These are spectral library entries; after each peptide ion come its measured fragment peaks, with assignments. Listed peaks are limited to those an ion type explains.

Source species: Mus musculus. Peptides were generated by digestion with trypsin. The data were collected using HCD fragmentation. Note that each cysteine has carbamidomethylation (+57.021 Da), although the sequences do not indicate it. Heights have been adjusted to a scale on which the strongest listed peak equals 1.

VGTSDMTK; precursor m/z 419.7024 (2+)
104.053 | 0.121 immonium M
129.102 | 1.000 a2
130.086 | 0.458 y1-NH3
147.113 | 0.571 y1
157.097 | 0.249 b2
230.150 | 0.107 a3
240.134 | 0.061 b3-H2O
248.160 | 0.418 y2
258.145 | 0.179 b3
304.114 | 0.131 internal TSD
361.136 | 0.077 internal GTSD
361.163 | 0.169 y7-H2O++
379.201 | 0.250 y3
494.228 | 0.122 y4
581.260 | 0.177 y5
682.307 | 0.124 y6
721.318 | 0.274 y7-H2O
739.329 | 0.443 y7
Match probability: 99%

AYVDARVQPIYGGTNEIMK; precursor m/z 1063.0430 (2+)
104.053 | 0.146 immonium M
129.103 | 0.519 y1-H2O
130.087 | 0.393 y1-NH3
136.076 | 0.369 immonium Y
147.113 | 0.700 y1
183.150 | 0.155 internal PI-CO
198.088 | 0.095 internal TN-H2O
207.113 | 0.407 a2
211.145 | 0.146 internal PI
216.098 | 0.175 internal TN
226.082 | 0.091 internal NE-H2O
235.108 | 0.414 b2
244.093 | 0.225 internal NE
260.143 | 0.099 y2-H2O
278.154 | 0.812 y2
345.141 | 0.104 internal TNE
357.177 | 0.133 internal NEI
391.238 | 0.230 y3
402.163 | 0.045 internal GTNE
455.274 | 0.143 internal ARVQ
488.252 | 0.045 internal PIYGG
500.763 | 0.076 b9++
520.281 | 0.096 y4
634.321 | 0.079 y5
676.341 | 0.222 b6
747.415 | 0.097 a7
775.410 | 0.153 b7
832.381 | 0.157 y8-NH3
838.944 | 0.194 y15++
849.413 | 0.086 y8
867.925 | 0.121 b16++
875.474 | 0.221 a8
903.469 | 1.000 b8
1012.474 | 0.093 y9
1054.525 | 0.040 precursor-NH3++
1085.611 | 0.234 a10
1113.607 | 0.395 b10
1222.617 | 0.140 y11
1248.671 | 0.108 a11
1276.672 | 0.292 b11
1333.690 | 0.141 b12
1463.765 | 0.040 a14
1491.752 | 0.042 b14
1605.798 | 0.081 b15
1706.846 | 0.104 a16
1734.860 | 0.144 b16
1735.850 | 0.178 b16 isotope
Match probability: 99%